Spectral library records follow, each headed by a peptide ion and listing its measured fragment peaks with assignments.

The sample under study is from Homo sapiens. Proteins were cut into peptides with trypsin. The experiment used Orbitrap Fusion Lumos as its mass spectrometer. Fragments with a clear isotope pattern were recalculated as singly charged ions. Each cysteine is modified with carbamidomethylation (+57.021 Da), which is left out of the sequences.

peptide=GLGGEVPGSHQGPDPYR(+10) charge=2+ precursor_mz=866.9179
1626.908	7
1626.759	2
1562.722	6 [y15]
1390.728	3
1357.661	2
1319.635	10 [y12]
1288.589	12 [b14]
1256.608	3
1220.566	100 [y11]
1185.573	2
1140.575	2
1123.522	5 [y10]
1071.536	2
1019.487	2 [b11]
979.460	4 [y8]
956.506	2
857.439	23
842.402	3 [y7]
831.516	4
776.331	7
756.402	2
714.342	5 [y6]
598.209	2
543.222	2
513.266	4 [b6]
495.256	2 [b6-18]
485.272	5 [a6]
479.262	2
468.245	2
467.261	2
445.243	25 [y3]
414.199	4 [b5]
400.184	2
396.189	3 [b5-18]
386.203	3 [a5]
326.191	1
244.093	3 [internal GGE]
189.016	2
185.127	2 [y1]
137.117	3
Posterior probability: 99%